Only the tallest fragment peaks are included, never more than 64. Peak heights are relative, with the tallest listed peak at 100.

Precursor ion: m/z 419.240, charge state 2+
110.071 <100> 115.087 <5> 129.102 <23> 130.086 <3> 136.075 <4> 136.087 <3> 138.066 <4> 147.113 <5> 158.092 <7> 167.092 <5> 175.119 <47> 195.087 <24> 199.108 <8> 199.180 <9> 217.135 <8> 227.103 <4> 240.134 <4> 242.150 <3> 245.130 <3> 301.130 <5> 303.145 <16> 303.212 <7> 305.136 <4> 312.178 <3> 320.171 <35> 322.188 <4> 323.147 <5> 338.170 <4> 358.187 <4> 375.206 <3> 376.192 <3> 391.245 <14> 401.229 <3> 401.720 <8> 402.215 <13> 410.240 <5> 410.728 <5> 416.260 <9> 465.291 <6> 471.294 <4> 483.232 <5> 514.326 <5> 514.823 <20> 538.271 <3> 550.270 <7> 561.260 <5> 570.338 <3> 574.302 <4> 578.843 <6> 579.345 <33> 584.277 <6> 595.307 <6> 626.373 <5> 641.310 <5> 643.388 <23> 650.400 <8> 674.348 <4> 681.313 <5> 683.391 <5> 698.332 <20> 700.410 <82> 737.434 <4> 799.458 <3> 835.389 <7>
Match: HGQVGAIR (99%)
Mods: none
Elemental formula: C35H60N14O10
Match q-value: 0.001
Protein match: Small ribosomal subunit protein uS9 (rpsI, B2URH5)
Taxon: Akkermansia muciniphila
Termini: one end was not made by the enzyme
Annotation:
110.071 <100>[imm(H)] 115.087 <5>[unassigned] 129.102 <23>[unassigned] 130.086 <3>[unassigned] 136.075 <4>[unassigned] 136.087 <3>[unassigned] 138.066 <4>[unassigned] 147.113 <5>[unassigned] 158.092 <7>[y1-NH3] 167.092 <5>[a2] 175.119 <47>[y1] 195.087 <24>[b2] 199.108 <8>[unassigned] 199.180 <9>[unassigned] 217.135 <8>[unassigned] 227.103 <4>[unassigned] 240.134 <4>[unassigned] 242.150 <3>[internal GAI] 245.130 <3>[unassigned] 301.130 <5>[unassigned] 303.145 <16>[unassigned] 303.212 <7>[unassigned] 305.136 <4>[b3-H2O] 312.178 <3>[unassigned] 320.171 <35>[unassigned] 322.188 <4>[unassigned] 323.147 <5>[b3] 338.170 <4>[unassigned] 358.187 <4>[unassigned] 375.206 <3>[unassigned] 376.192 <3>[unassigned] 391.245 <14>[unassigned] 401.229 <3>[unassigned] 401.720 <8>[unassigned] 402.215 <13>[unassigned] 410.240 <5>[unassigned] 410.728 <5>[parent-NH3++] 416.260 <9>[y4] 465.291 <6>[unassigned] 471.294 <4>[unassigned] 483.232 <5>[unassigned] 514.326 <5>[unassigned] 514.823 <20>[unassigned] 538.271 <3>[unassigned] 550.270 <7>[b6] 561.260 <5>[unassigned] 570.338 <3>[unassigned] 574.302 <4>[unassigned] 578.843 <6>[unassigned] 579.345 <33>[unassigned] 584.277 <6>[unassigned] 595.307 <6>[unassigned] 626.373 <5>[unassigned] 641.310 <5>[unassigned] 643.388 <23>[y6] 650.400 <8>[unassigned] 674.348 <4>[unassigned] 681.313 <5>[unassigned] 683.391 <5>[unassigned] 698.332 <20>[unassigned] 700.410 <82>[y7] 737.434 <4>[unassigned] 799.458 <3>[unassigned] 835.389 <7>[unassigned]

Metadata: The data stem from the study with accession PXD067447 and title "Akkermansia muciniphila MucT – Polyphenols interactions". The sample originates from Akkermansia muciniphila ATCC BAA-835. Sample details: strain: MucT (ATCC BAA-835); material: cells; medium: basal medium; treatment: vehicle control; time: 21 h. The peptides come from proteins digested with trypsin. Instrument used: Orbitrap Exploris 480. Fragmentation used: HCD.